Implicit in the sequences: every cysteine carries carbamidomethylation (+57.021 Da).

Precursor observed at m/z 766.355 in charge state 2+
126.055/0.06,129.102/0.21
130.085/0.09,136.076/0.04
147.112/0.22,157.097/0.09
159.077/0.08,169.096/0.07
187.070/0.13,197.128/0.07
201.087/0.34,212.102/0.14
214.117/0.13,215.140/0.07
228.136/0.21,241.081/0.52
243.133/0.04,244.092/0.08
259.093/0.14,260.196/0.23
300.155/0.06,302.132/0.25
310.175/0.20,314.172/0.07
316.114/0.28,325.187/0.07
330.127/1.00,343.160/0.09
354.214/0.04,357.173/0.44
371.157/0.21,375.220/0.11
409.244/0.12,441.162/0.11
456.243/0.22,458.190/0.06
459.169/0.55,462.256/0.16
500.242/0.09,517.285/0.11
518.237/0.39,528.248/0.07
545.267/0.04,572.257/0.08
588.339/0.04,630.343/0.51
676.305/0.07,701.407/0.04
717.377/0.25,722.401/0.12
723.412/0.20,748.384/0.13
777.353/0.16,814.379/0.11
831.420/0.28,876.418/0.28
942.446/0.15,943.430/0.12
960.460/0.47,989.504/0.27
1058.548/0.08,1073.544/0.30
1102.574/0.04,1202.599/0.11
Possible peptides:
  [+42.0106]-TDAEIENSPASDLK (confidence 99%)
Mods: acetylation on the N-terminus; Formula: C63H102N16O28; Theoretical neutral mass: 1530.7049 Da; Matched intensity: 63%; Organism: Saccharomyces cerevisiae; Measured neutral mass: 1530.695 Da
Identified fragments: b3 330.127; b4 459.169; b2-H2O 241.081; y6 630.343; y9 960.460; AE internal 201.087; y10 1073.544; y8 831.420; DAE internal 316.114; a3 302.132; y7 717.377; y2 260.196; y1 147.112; y1-H2O 129.102; PASD internal 371.157; y4 462.256; y9-H2O 942.446; b2 259.093; DA internal 187.070; y9-NH3 943.430; y3 375.220; b4-H2O 441.162; y11 1202.599; SPAS internal 343.160; y1-NH3 130.085; EN internal 244.092; AS internal 159.077; b5 572.257; AEI internal 314.172; PA internal 169.096; EI-CO internal 215.140; EI internal 243.133

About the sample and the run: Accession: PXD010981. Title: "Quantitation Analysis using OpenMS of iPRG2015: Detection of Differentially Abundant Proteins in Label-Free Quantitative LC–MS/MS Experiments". Sample species: Saccharomyces cerevisiae. Recorded for this sample: strain: S288c (ATCC 204508); material: tryptic digest of whole cells with spiked-in protein digests; spike-in mixture: sample 1. For digestion, trypsin was used. Instrument: Q Exactive; fragmentation: HCD.